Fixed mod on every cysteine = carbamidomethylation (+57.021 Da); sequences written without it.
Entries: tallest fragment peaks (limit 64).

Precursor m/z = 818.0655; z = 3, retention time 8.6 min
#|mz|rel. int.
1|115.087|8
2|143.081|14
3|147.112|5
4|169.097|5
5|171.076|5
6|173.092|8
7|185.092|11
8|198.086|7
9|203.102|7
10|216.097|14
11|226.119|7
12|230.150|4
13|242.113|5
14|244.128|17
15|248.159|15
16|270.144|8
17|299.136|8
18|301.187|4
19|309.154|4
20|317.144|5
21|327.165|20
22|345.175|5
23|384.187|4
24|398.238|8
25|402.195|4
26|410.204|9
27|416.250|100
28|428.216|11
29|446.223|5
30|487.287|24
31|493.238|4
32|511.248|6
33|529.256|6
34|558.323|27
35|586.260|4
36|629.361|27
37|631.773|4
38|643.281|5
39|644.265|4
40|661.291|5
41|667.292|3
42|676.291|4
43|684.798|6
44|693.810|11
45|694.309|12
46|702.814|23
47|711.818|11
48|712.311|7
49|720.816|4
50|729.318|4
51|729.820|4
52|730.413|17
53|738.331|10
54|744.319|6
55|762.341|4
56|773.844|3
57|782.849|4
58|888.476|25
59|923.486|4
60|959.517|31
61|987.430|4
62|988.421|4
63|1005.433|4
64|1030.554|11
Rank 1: unknown
Measured neutral mass: 2451.175 Da

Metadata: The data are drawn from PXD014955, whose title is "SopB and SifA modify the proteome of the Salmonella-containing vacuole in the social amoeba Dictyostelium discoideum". Species in the dataset: Dictyostelium discoideum and Salmonella enterica subsp. enterica serovar Typhimurium str. 14028S. The study asks how the Salmonella Typhimurium effectors SopB and SifA remodel the Salmonella-containing vacuole in the amoeba Dictyostelium discoideum. Fractions enriched in the vacuoles were isolated from amoebae infected with wild-type, sopB or sifA bacteria and analysed by gel-fractionated shotgun proteomics. Conditions of this sample: fraction: gel slice 7. Proteolytic enzyme: trypsin. Instrument: Q Exactive; fragmentation: HCD.